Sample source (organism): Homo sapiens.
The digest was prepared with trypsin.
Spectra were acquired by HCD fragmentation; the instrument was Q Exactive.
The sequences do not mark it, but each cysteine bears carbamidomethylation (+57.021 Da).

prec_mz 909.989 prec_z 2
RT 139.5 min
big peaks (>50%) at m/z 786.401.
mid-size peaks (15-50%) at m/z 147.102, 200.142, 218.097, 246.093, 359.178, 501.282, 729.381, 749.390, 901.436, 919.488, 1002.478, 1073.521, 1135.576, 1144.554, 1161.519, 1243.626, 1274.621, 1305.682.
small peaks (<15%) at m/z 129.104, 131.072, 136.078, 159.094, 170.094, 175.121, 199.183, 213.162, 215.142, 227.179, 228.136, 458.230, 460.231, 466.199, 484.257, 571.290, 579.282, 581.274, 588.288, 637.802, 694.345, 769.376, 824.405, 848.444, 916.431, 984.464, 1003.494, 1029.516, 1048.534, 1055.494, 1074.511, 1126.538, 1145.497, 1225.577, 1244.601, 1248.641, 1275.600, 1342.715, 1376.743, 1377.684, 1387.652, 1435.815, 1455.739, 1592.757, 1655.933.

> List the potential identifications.
IIDTAGLSEAVGLLMCR
Confidence: firm, 99%

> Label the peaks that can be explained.
  175.121 y1
  199.183 a2
  227.179 b2
  228.136 AVG internal
  466.199 y3
  579.282 y4
  749.390 y6
  848.444 y7
  919.488 y8
  1048.534 y9
  1135.576 y10
  1248.641 y11
  1305.682 y12
  1376.743 y13
  1592.757 y15

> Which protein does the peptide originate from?
E3 ubiquitin-protein ligase TRIM32 (TRIM32, Q13049), residues 85 to 101.